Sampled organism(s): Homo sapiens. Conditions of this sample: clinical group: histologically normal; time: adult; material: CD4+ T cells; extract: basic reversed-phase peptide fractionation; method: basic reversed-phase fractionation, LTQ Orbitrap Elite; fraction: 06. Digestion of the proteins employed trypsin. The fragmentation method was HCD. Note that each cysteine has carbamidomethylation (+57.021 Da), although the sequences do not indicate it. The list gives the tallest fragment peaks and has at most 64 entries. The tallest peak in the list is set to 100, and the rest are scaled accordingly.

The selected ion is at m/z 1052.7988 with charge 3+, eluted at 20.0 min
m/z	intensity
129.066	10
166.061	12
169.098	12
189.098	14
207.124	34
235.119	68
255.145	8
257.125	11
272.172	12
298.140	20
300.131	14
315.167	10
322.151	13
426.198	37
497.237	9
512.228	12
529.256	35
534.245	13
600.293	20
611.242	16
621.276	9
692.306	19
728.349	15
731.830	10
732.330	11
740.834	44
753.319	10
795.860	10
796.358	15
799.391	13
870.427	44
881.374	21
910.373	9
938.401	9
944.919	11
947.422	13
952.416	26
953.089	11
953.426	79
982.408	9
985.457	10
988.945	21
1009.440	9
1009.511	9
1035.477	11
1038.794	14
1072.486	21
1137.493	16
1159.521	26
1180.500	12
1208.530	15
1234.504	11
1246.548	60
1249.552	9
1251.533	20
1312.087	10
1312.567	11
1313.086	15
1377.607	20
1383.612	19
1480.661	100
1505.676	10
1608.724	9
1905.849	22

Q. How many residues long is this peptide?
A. Number of residues: 31.

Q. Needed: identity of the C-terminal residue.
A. Arginine (R).

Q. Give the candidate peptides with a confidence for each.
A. (carb)-AGQPHSSSDAAQAPAEQPHSSSDAAQAPCPR, 0.99

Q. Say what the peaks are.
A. [(272.172, "y2"), (529.256, "y4"), (600.293, "y5"), (728.349, "y6"), (799.391, "y7"), (870.427, "y8"), (985.457, "y9"), (1072.486, "y10"), (1159.521, "y11"), (1246.548, "y12"), (1383.612, "y13"), (692.306, "y13++"), (1480.661, "y14"), (740.834, "y14++"), (1608.724, "y15"), (1905.849, "y18"), (953.426, "y18++"), (988.945, "y19++"), (1312.087, "y26++"), (953.089, "y28+++"), (300.131, "b3"), (534.245, "b5"), (621.276, "b6"), (910.373, "b9"), (1180.500, "b12"), (1251.533, "b13"), (255.145, "y2-NH3"), (512.228, "y4-NH3"), (731.830, "y14-H2O++"), (732.330, "y14-NH3++"), (795.860, "y15-H2O++"), (796.358, "y15-NH3++"), (944.919, "y18-NH3++"), (1234.504, "b13-NH3"), (947.422, "b19-NH3++"), (169.098, "internal-AP"), (207.124, "internal-PH-CO"), (235.119, "internal-PH"), (298.140, "internal-PAE"), (322.151, "internal-PHS"), (426.198, "internal-PAEQ"), (611.242, "internal-PHSSSD")]